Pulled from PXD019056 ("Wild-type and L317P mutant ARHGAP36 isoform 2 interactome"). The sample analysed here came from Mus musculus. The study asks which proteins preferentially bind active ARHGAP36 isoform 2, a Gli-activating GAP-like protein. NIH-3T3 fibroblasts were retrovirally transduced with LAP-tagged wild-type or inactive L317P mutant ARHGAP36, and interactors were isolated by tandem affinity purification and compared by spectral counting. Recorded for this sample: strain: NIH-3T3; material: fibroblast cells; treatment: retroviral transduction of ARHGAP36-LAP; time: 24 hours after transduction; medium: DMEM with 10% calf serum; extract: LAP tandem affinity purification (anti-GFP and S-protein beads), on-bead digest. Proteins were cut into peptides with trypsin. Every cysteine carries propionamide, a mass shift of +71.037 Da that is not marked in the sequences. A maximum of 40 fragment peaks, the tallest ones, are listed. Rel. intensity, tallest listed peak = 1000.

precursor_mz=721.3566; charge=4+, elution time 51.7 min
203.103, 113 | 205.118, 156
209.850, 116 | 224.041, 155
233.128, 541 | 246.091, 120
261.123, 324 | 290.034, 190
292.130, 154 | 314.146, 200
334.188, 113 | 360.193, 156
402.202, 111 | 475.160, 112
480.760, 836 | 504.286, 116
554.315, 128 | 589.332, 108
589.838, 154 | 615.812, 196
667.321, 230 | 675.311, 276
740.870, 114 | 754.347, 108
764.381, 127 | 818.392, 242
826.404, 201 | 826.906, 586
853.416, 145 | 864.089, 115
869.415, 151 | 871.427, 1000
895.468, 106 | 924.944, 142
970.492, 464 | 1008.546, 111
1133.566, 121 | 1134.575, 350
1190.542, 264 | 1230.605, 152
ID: TTQAN[Deamidated]KHIIVACEGNPYVPVHFDASV [moderate, 70%]; or TTQ[Deamidated]ANKHIIVACEGNPYVPVHFDASV [very weak, 15%]
The peaks do not settle the modification site.
Protein's organism: Bos taurus
Precursor neutral mass: 2881.397 Da
What each peak is for the leading candidate: 203.10 [b2]; 205.12 [y2]; 233.13 [int PY-CO]; 246.09 [int AC]; 261.12 [int PY]; 334.19 [int PVH]; 360.19 [int PYV]; 402.20 [b4]; 475.16 [int CEGN]; 554.32 [b10²⁺]; 589.84 [b11²⁺]; 615.81 [y11²⁺]; 667.32 [int PVHFDA]; 675.31 [y6]; 764.38 [b7-H2O]; 818.39 [b15-NH3²⁺]; 826.91 [b15²⁺]; 853.42 [y8-H2O]; 871.43 [y8]; 895.47 [b8]; 970.49 [y9]; 1008.55 [b9]; 1133.57 [y10]; 1230.61 [y11]